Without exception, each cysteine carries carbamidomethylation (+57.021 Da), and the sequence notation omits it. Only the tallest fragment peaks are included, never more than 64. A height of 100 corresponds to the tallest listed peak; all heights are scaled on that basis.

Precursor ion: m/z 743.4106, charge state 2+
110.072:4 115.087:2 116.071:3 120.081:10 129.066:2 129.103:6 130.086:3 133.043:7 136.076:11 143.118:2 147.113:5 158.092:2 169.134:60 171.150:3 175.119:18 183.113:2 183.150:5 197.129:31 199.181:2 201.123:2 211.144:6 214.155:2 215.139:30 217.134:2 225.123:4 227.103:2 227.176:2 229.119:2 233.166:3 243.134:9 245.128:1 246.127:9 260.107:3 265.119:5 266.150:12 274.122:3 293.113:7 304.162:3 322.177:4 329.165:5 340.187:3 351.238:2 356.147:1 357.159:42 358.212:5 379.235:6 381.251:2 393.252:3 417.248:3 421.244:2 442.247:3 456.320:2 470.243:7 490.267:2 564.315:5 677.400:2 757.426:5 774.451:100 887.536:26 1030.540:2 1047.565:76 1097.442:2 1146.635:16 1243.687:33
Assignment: ELPVCLPIFLER 99%
PTMs: only the fixed ones
Precursor error: +0.4 ppm
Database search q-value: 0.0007
Specificity: one end was not made by the enzyme
Peak labels:
110.072 4 ?
115.087 2 ?
116.071 3 ?
120.081 10 imm(F)
129.066 2 ?
129.103 6 ?
130.086 3 ?
133.043 7 imm(C(cam))
136.076 11 ?
143.118 2 ?
147.113 5 ?
158.092 2 y1-NH3
169.134 60 int. PV-CO
171.150 3 ?
175.119 18 y1
183.113 2 ?
183.150 5 int. LP-CO
197.129 31 int. PV
199.181 2 ?
201.123 2 ?
211.144 6 int. LP
214.155 2 ?
215.139 30 a2
217.134 2 ?
225.123 4 b2-H2O
227.103 2 ?
227.176 2 ?
229.119 2 ?
233.166 3 ?
243.134 9 b2
245.128 1 ?
246.127 9 int. CL-CO
260.107 3 int. VC
265.119 5 ?
266.150 12 ?
274.122 3 int. CL
293.113 7 ?
304.162 3 y2
322.177 4 b3-H2O
329.165 5 ?
340.187 3 b3
351.238 2 ?
356.147 1 ?
357.159 42 int. PVC
358.212 5 int. PIF
379.235 6 ?
381.251 2 ?
393.252 3 ?
417.248 3 y3
421.244 2 b4-H2O
442.247 3 ?
456.320 2 ?
470.243 7 int. LPVC
490.267 2 ?
564.315 5 y4
677.400 2 y5
757.426 5 y6-NH3
774.451 100 y6
887.536 26 y7
1030.540 2 y8-NH3
1047.565 76 y8
1097.442 2 ?
1146.635 16 y9
1243.687 33 y10

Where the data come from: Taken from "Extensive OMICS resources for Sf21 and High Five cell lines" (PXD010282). The study covers Spodoptera frugiperda and Trichoplusia ni. Digestion protease: trypsin. Fragments with a clear isotope pattern were recalculated as singly charged ions.